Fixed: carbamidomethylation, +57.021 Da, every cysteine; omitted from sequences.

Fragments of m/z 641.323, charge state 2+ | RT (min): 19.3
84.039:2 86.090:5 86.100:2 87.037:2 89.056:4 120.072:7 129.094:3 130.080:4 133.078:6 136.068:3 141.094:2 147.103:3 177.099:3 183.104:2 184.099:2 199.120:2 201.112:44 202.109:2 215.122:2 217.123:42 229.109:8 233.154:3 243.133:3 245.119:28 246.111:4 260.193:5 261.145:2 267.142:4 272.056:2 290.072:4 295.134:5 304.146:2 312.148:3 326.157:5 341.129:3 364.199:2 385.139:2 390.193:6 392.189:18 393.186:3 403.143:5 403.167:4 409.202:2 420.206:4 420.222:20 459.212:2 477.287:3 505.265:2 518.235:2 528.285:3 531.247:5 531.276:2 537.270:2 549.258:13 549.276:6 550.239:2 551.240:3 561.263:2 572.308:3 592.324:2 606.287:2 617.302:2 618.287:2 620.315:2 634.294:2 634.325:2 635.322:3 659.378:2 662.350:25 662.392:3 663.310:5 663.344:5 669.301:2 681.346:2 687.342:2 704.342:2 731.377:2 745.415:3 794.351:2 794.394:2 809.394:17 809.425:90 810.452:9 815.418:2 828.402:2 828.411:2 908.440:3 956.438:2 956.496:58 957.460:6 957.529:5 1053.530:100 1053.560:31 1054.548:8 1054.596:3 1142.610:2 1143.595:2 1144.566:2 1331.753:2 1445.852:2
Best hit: DLPFFLECLK (confident)
Calculated monoisotopic mass: 1280.6475 Da
Share of listed intensity explained: 42%
Bond coverage: 7 of 9
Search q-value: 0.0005
Protein match: L-glutamate gamma-semialdehyde dehydrogenase (BB413_01560, A0A2A6XG62)
Protein positions: 1079-1088
Annotated peaks: 243.133 internal LE, 260.193 y2, 403.167 internal LEC, 420.222 y3, 537.270 internal FFLE, 549.276 y4, 620.315 b5, 634.325 internal PFFLE, 662.350 y5, 794.351 internal PFFLEC, 809.425 y6, 956.496 y7, 1053.530 y8

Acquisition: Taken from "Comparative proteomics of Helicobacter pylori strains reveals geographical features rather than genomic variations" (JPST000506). Conditions of this sample: organism: Helicobacter pylori. Digestion enzyme: trypsin.